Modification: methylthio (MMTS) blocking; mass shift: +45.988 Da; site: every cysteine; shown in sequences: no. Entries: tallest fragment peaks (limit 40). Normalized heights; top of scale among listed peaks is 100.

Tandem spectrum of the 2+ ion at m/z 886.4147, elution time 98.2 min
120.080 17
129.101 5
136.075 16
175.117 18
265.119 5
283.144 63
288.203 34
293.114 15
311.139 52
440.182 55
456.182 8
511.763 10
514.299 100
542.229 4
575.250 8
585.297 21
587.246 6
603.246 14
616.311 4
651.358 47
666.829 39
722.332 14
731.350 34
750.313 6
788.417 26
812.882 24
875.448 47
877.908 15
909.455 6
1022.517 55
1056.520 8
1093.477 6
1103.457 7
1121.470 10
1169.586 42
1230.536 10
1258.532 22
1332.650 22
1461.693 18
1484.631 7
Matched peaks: y1 +R = 175.117; y2 +L = 288.203; y4 +PE = 514.299; y5 +H = 651.358; y6 +H = 788.417; y7 +S = 875.448; y8 +F = 1022.517; y8++ = 511.763; y9 +F = 1169.586; y9++ = 585.297; y10 +Y = 1332.650; y10++ = 666.829; y11 +E = 1461.693; y11++ = 731.350; y12++ +Y = 812.882; b2 +FY = 311.139; b3 +E = 440.182; b4 +Y = 603.246; b5 +F = 750.313; b8 +FSH = 1121.470; b9 +H = 1258.532; b11 +PE = 1484.631; b8-H2O = 1103.457; a2 = 283.144; a4 = 575.250; a8 = 1093.477; a9 = 1230.536; precursor-NH3++ = 877.908; int YE-CO = 265.119; int YE = 293.114; int EYFF = 587.246; Imm-F = 120.080; Imm-Y = 136.075
First choice: FYEYFFSHHPELR
ID confidence: confident, 99%
Molecular formula: C87H110N20O21
Calculated mass: 1770.8154 Da
Precursor error: -0.3 ppm
Share of listed intensity explained: 95%
Cleavages seen: 11 of 12
Protein: GLOBIN domain-containing protein (HPBE_LOCUS7986, A0A183FL83)
Protein positions: 22-34
Taxon: Heligmosomoides polygyrus

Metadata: Species: Heligmosomoides polygyrus bakeri. Sample conditions: material: excretory-secretory products; time: L4 stage (6 days post infection). The proteins were cleaved with trypsin. Instrument: LTQ Orbitrap Elite.